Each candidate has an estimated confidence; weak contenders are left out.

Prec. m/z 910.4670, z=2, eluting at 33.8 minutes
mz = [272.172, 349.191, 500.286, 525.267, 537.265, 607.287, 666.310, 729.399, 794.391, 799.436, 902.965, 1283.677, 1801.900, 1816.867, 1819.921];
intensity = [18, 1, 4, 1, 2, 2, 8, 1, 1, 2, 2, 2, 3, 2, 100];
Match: STYGKEGANLALDIDPR [90%]
Modifications: none | Error: +4.5 ppm | Explained intensity: 92% | Backbone bonds with an ion: 5 of 16 | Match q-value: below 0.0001 | Species: Caulobacter vibrioides
Ion assignments:
272.172: y2
349.191: int. YGK
500.286: y4
537.265: b5
666.310: b6
799.436: y7
1283.677: y12
1819.921: p

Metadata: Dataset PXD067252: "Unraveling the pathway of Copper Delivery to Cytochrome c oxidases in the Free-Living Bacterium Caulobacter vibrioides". Sample species: Caulobacter vibrioides NA1000. Protease for the digest: trypsin. Analysis was carried out on timsTOF Pro.